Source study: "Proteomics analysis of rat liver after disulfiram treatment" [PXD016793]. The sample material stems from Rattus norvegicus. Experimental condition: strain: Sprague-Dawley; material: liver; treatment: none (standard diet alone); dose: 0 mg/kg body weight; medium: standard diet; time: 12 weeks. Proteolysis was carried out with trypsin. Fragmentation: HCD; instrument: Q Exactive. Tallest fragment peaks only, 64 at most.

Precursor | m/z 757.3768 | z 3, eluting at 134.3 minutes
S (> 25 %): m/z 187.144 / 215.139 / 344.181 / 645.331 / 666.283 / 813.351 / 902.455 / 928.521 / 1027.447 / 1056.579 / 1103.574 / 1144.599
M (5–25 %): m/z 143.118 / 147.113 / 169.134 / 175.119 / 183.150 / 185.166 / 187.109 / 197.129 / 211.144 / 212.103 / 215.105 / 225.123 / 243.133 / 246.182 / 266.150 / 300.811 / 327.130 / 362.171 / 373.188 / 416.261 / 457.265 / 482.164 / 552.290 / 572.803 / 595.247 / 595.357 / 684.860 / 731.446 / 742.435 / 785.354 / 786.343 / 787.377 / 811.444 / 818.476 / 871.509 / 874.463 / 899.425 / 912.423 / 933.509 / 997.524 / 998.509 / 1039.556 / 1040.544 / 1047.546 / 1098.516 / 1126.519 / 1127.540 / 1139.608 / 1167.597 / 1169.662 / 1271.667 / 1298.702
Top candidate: DH[+57.0215]GDLAFVDVPNDSPFQIVK
Match confidence: 60%
Lower-ranked matches: [+57.0215]-DHGDLAFVDVPNDSPFQIVK (5%); something else (35%)
Peak identities, assuming the first: y1 (147.11) | y2 (246.18) | int PND (327.13) | int FVD (362.17) | int PFQ (373.19) | b4 (482.16) | y10^2+ (572.80) | b5 (595.25) | b6 (666.28) | y6 (731.45) | a7 (785.35) | b7 (813.35) | y7 (818.48) | b8 (912.42) | y8 (933.51) | b9 (1027.45) | y9 (1047.55) | a10 (1098.52) | b10 (1126.52) | y10 (1144.60)